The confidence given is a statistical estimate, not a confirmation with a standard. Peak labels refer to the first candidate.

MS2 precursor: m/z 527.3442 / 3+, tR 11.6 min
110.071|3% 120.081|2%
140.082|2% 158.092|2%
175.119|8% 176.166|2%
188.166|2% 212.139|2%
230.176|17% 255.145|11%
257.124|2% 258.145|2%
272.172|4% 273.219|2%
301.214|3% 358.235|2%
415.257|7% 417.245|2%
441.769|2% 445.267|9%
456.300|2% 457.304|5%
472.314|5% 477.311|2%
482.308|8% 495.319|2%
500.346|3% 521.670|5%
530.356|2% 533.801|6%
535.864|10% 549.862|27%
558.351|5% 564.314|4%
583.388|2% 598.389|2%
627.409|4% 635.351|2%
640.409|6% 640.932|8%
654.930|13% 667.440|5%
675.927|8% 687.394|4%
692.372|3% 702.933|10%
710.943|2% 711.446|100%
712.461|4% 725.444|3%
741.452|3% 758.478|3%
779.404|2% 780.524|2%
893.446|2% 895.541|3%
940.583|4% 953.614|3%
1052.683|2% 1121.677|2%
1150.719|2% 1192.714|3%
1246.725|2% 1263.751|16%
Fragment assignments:
y1-NH3+ 158.092
y1+ 175.119
y2-NH3+ 255.145
y2+ 272.172
a1+ 273.219
b1+ 301.214
b2+ 415.257
y6++ 477.311
y4+ 482.308
a3+ 500.346
prec-NH3+++ 521.670
b6++ 549.862
y8++ 583.388
b7++ 598.389
b4+ 627.409
y9++ 640.409
b8++ 654.930
b5+ 741.452
y6+ 953.614
y7+ 1052.683
Shortlist:
1) (+229.16)-ANLVNK(+229.16)PLPR | 0.99
Mods: a TMT 6/10/11-plex tag on the N-terminus and a TMT 6/10/11-plex tag on K6
Calculated mass: 1578.9975 Da
Mass error: +8.4 ppm
Intensity explained: 30%
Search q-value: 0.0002
Protein: Polyphosphate kinase (ppk, P0A7B2)
Residues: 309-318

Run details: The sample under study is from Escherichia coli. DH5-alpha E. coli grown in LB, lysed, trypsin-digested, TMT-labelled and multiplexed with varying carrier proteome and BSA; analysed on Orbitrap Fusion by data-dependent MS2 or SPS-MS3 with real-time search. Sample details: strain: DH5-alpha; material: cell lysate digest; medium: LB broth. The sample was digested using trypsin. Data were collected with HCD fragmentation on Orbitrap Fusion.